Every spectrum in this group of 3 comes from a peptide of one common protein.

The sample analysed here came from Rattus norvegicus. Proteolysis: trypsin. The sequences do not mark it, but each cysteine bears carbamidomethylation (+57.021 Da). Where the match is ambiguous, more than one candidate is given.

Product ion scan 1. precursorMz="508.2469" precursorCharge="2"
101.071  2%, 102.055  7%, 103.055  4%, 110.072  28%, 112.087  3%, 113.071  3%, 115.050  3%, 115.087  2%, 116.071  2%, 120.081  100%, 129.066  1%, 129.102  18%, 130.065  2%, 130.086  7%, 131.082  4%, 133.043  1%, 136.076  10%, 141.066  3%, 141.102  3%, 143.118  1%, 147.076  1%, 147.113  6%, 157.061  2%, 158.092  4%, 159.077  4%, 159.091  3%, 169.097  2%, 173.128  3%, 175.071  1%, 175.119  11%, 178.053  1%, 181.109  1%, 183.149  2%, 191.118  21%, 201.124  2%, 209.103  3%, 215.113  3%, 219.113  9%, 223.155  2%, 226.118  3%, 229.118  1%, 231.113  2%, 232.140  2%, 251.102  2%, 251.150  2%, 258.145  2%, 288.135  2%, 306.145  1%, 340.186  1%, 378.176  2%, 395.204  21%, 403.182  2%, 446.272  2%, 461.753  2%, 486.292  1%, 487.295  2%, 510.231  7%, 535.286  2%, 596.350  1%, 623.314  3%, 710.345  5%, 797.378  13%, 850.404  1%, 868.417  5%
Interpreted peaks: y1 +R = 175.119; y2 +G = 232.140; y3 +Y = 395.204; y4 +D = 510.231; y5 +I = 623.314; y6 +S = 710.345; y7 +S = 797.378; y8 +A = 868.417; b2 +FA = 219.113; b3 +S = 306.145; y1-NH3 = 158.092; y2-NH3 = 215.113; y3-NH3 = 378.176; y8-H2O = 850.404; b3-H2O = 288.135; a2 = 191.118; internal AS-CO = 131.082; internal AS-H2O = 141.066; internal SS-CO = 147.076; internal SS-H2O = 157.061; internal AS = 159.077; internal SI-CO = 173.128; internal SS = 175.071; internal SI = 201.124; internal ID = 229.118; internal SSID = 403.182; imm R-NH3 = 112.087; imm F = 120.081; imm Y = 136.076
Peptide: FASSIDYGR (confidence 0.99)

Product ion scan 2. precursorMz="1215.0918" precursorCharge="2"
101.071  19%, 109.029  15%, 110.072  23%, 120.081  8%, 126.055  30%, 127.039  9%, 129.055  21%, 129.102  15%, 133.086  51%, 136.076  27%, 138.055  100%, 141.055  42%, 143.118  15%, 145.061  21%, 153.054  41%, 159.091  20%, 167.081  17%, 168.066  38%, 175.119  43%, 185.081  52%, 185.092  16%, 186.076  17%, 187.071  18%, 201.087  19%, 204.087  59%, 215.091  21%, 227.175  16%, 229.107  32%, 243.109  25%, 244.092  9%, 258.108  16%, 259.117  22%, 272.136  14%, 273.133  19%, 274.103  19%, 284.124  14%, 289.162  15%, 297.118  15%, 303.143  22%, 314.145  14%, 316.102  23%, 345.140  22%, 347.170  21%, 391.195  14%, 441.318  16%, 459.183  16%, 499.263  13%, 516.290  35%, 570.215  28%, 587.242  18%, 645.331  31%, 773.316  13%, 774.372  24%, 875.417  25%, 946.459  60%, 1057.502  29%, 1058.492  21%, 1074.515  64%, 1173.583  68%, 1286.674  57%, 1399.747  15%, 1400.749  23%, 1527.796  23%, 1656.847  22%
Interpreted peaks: y1 +R = 175.119; y2 +N = 289.162; y4 +NL = 516.290; y5 +E = 645.331; y6 +E = 774.372; y7 +T = 875.417; y8 +A = 946.459; y9 +Q = 1074.515; y10 +V = 1173.583; y11 +L = 1286.674; y12 +L = 1399.747; y13 +Q = 1527.796; y14 +E = 1656.847; b2 +SG = 145.061; b3 +E = 274.103; b4 +A = 345.140; b5 +N = 459.183; b6 +Q = 587.242; b7 +W = 773.316; y2-NH3 = 272.136; y4-NH3 = 499.263; b6-NH3 = 570.215; internal GE = 187.071; internal EA = 201.087; internal LL = 227.175; internal NQ = 243.109; internal EN = 244.092; internal EQ = 258.108; internal ANQ = 314.145; imm Q = 101.071; imm W = 159.091; y12 iso1 = 1400.749
Peptide: SGEANQWEQLLVQATEENLNR (confidence 0.99)

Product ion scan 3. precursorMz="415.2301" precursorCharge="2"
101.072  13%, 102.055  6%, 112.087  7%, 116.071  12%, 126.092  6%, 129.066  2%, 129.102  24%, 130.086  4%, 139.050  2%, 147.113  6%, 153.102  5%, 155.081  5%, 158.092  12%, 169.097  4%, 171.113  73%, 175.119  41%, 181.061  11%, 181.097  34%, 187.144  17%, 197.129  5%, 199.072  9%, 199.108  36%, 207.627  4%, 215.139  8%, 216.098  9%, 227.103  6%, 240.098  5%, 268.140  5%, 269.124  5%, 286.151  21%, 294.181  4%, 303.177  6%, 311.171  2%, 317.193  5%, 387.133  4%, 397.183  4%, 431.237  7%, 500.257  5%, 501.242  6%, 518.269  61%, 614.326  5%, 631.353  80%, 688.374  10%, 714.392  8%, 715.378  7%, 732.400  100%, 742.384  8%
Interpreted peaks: y1 +R = 175.119; y2 +Q = 303.177; y3 +Q = 431.237; y4 +S = 518.269; y5 +L = 631.353; y6 +T = 732.400; b2 +PT = 199.108; y1-NH3 = 158.092; y2-NH3 = 286.151; y4-H2O = 500.257; y4-NH3 = 501.242; y5-NH3 = 614.326; y6-H2O = 714.392; y6-NH3 = 715.378; b2-H2O = 181.097; b3-H2O = 294.181; a2 = 171.113; internal TL-CO = 187.144; internal TL-H2O = 197.129; internal TL = 215.139; internal SQ = 216.098; imm Q = 101.072; imm R-NH3 = 112.087
Peptide: PTLSQQR (confidence 0.99)

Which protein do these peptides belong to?
Inter alpha-trypsin inhibitor, heavy chain 4 (Itih4, F7EYF5).

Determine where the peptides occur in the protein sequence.
PTLSQQR (217-223), SGEANQWEQLLVQATEENLNR (316-336), FASSIDYGR (685-693).

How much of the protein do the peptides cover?
The covered part amounts to 37 of 933 residues (4%).